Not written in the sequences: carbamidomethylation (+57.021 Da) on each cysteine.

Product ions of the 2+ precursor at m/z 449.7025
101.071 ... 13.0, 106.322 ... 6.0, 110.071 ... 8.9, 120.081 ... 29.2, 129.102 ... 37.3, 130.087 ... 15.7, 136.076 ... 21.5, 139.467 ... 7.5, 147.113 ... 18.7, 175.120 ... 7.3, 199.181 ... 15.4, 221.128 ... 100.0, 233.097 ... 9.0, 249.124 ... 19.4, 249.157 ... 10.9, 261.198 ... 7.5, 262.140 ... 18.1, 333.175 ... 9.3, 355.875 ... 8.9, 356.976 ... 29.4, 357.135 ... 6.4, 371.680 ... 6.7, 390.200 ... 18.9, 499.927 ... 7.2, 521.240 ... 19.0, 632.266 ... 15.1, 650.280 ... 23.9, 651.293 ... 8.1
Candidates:
* TFEMGADK - 99%
Chemical formula: C38H59N9O14S
Monoisotopic mass: 897.3902 Da
Mass error: +0.3 ppm
Matched intensity: 65%
Backbone bonds with an ion: 6 of 7
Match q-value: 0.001
Assigned peaks: y1+ 147.11, y2+ 262.14, y3+ 333.18, y4+ 390.20, y5+ 521.24, y6+ 650.28, b2+ 249.12, y1-H2O+ 129.10, y1-NH3+ 130.09, y6-H2O+ 632.27, a2+ 221.13, immonium F 120.08

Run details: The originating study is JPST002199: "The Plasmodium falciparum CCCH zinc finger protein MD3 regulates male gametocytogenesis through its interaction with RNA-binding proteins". Sample conditions: organism: Plasmodium falciparum. The protease here was trypsin. Tandem mass spectra were obtained by HCD.